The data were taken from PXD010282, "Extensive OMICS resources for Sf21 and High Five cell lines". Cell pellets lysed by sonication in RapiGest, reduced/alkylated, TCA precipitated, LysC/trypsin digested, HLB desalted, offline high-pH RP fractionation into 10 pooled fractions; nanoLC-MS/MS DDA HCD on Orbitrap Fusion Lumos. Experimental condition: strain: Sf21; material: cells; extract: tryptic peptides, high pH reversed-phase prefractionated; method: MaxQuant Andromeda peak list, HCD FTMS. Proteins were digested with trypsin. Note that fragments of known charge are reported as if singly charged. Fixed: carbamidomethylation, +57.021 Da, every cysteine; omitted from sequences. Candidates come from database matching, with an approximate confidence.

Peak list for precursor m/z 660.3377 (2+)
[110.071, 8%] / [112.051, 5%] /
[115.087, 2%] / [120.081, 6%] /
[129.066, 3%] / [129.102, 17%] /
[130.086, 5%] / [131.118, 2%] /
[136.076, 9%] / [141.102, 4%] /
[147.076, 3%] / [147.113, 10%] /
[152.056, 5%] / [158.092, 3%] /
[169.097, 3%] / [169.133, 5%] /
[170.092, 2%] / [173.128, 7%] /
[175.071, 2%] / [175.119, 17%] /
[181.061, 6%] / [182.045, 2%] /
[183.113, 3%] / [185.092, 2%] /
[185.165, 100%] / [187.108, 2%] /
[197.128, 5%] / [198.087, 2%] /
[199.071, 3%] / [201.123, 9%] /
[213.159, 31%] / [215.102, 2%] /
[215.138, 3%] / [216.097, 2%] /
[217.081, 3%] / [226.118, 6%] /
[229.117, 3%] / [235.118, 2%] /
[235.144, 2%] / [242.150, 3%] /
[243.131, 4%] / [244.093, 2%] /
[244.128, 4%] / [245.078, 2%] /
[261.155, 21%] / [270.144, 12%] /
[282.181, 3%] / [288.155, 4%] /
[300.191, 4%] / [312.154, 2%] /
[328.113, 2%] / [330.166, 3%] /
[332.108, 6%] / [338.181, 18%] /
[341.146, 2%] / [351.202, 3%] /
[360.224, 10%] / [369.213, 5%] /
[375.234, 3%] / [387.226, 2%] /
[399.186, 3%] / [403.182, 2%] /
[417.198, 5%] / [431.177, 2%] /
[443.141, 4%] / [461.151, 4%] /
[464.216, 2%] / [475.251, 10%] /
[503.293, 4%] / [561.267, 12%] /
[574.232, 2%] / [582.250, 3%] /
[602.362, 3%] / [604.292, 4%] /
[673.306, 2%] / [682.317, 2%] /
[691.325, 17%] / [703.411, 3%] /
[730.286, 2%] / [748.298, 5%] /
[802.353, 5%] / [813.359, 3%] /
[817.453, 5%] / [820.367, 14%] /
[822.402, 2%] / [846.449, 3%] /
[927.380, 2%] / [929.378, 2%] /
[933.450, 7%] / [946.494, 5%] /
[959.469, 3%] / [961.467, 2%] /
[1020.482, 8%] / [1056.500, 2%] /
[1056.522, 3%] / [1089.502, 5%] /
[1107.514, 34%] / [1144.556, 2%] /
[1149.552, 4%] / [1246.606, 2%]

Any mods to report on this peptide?
No, nothing to report.

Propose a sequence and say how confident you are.
VISSLESEDVNK (confidence 99%)

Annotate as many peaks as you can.
185.165 is a2 | 1107.514 is y10 | 213.159 is b2 | 261.155 is y2 | 129.102 is y1-H2O | 691.325 is y6 | 820.367 is y7 | 270.144 is int(ISS-H2O) | 147.113 is y1 | 360.224 is y3 | 475.251 is y4 | 201.123 is int(IS) | 1020.482 is y9 | 933.450 is y8 | 173.128 is int(IS-CO) | 332.108 is int(SED) | 130.086 is y1-NH3 | 802.353 is y7-H2O | 369.213 is b4-H2O | 1089.502 is y10-H2O | 417.198 is int(SSLE) | 288.155 is int(ISS) | 244.128 is y2-NH3 | 604.292 is y5 | 461.151 is int(ESED) | 300.191 is b3 | 330.166 is int(SLE) | 282.181 is b3-H2O | 199.071 is int(ES-H2O) | 217.081 is int(ES) | 183.113 is int(IS-H2O) | 147.076 is int(SS-CO) | 312.154 is int(SLE-H2O) | 175.071 is int(SS) | 187.108 is int(DV-CO) | 215.102 is int(DV) | 245.078 is int(ED) | 431.177 is int(SEDV) | 387.226 is b4

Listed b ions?
b2, b3 and b4.

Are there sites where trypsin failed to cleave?
Missed sites: 0.

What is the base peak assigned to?
m/z: 185.165 | Ion: a2 | Description: the first 2 residues (VI), charge 1+, minus CO